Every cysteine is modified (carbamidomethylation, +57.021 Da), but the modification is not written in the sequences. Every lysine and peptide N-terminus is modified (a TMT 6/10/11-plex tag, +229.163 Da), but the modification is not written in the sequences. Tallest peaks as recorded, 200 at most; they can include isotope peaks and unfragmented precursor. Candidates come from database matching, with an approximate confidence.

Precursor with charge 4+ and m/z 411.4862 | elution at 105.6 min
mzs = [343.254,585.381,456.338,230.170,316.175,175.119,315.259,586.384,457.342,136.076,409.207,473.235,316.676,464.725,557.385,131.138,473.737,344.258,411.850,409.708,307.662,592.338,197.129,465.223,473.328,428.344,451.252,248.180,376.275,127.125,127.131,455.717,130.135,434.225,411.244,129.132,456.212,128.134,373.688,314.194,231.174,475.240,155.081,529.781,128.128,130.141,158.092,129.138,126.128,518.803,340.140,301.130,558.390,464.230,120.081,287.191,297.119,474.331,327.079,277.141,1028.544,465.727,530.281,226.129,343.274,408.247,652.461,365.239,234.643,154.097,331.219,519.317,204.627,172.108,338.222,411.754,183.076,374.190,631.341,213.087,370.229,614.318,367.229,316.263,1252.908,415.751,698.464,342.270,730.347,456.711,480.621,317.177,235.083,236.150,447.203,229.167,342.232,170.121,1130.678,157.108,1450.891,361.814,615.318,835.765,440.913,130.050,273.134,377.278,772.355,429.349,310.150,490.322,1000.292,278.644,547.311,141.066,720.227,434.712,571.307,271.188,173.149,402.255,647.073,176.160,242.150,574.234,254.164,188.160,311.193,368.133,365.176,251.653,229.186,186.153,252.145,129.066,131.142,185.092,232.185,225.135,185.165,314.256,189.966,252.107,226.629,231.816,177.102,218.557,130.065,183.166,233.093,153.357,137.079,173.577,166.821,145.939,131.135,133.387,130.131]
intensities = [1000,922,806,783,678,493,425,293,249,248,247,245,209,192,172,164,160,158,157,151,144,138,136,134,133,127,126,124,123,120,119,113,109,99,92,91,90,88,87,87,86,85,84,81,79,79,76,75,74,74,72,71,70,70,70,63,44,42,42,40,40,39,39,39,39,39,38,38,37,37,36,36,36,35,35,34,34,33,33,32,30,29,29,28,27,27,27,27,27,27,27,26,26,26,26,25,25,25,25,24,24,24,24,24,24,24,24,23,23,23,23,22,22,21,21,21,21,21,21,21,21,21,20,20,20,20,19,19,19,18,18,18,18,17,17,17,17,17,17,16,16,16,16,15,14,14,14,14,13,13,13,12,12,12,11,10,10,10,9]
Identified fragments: 175.119 [y1], 331.219 [y2], 234.643 [y3 2+], 631.341 [y4], 316.175 [y4 2+], 373.688 [y5 2+], 409.207 [y6 2+], 473.235 [y7 2+], 529.781 [y8 2+], 434.225 [y10 3+], 343.254 [b1], 456.338 [b2], 585.381 [b3], 698.464 [b4], 157.108 [y1-H2O], 158.092 [y1-NH3], 314.194 [y2-NH3], 451.252 [y3-NH3], 226.129 [y3-NH3 2+], 614.318 [y4-NH3], 307.662 [y4-NH3 2+], 365.176 [y5-NH3 2+], 464.230 [y7-H2O 2+], 464.725 [y7-NH3 2+], 315.259 [a1], 428.344 [a2], 557.385 [a3], 242.150 [internal-IQ], 273.134 [internal-YH-CO], 301.130 [internal-YH], 136.076 [Imm-Y], 230.170 [whole tag], 126.128 [reporter], 127.125 [reporter], 127.131 [reporter], 128.128 [reporter], 128.134 [reporter], 129.132 [reporter], 129.138 [reporter], 130.131 [reporter], 130.135 [reporter], 130.141 [reporter], 131.135 [reporter], 131.138 [reporter], 131.142 [reporter], 137.079 [Imm-Y M+1], 226.629 [y3-NH3 2+ M+1], 231.174 [whole tag M+1], 316.263 [a1 M+1], 316.676 [y4 2+ M+1], 317.177 [y4 2+ M+2], 344.258 [b1 M+1], 374.190 [y5 2+ M+1], 409.708 [y6 2+ M+1], 429.349 [a2 M+1], 457.342 [b2 M+1], 465.223 [y7-NH3 2+ M+1], 465.727 [y7-NH3 2+ M+2], 473.737 [y7 2+ M+1], 530.281 [y8 2+ M+1], 558.390 [a3 M+1], 586.384 [b3 M+1], 615.318 [y4-NH3 M+1]
Candidate sequences:
1. LLEIQADYHRR (99%)
Calculated mass: 1641.9154 Da
Error: +0.2 ppm
Explained intensity: 75%
Bond coverage: 10 of 10
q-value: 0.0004
Stretches of unproven order: none

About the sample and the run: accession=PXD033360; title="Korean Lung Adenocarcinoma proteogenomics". Origin (species): Homo sapiens. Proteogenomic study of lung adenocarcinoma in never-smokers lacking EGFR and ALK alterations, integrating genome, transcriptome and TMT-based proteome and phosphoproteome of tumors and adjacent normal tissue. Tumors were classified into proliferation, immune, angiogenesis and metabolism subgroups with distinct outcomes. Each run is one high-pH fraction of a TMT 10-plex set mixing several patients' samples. The sample: material: lung tissue; clinical group: never-smoker lung adenocarcinoma without EGFR or ALK alteration; extract: tryptic peptides, high-pH reversed-phase fraction, global proteome; fraction: 6. The peptides come from proteins digested with trypsin. Fragmentation: HCD; instrument: Q Exactive.